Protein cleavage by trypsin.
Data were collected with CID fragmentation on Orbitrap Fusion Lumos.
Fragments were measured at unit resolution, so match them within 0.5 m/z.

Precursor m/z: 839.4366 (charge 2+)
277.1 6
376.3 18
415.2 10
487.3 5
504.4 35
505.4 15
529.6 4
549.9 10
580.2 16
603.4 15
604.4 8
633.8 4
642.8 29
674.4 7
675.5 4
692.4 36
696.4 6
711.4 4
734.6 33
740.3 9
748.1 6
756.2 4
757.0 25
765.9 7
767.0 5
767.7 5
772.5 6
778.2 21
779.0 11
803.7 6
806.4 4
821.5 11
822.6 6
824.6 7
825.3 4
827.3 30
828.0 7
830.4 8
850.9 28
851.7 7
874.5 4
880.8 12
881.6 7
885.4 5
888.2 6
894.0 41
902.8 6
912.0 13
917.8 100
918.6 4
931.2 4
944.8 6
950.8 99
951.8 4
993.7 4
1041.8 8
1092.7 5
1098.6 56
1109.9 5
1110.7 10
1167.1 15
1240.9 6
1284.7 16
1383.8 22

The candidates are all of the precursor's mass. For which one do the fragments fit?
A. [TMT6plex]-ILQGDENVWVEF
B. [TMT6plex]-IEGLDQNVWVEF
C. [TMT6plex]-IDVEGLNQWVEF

Selected: B, [TMT6plex]-IEGLDQNVWVEF.

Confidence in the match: 99%
Explained peaks: [(277.1, "y2-H2O+"), (376.3, "y3-H2O+"), (580.2, "y4+"), (885.4, "b6+"), (1098.6, "b8+"), (1284.7, "b9+"), (1383.8, "b10+")]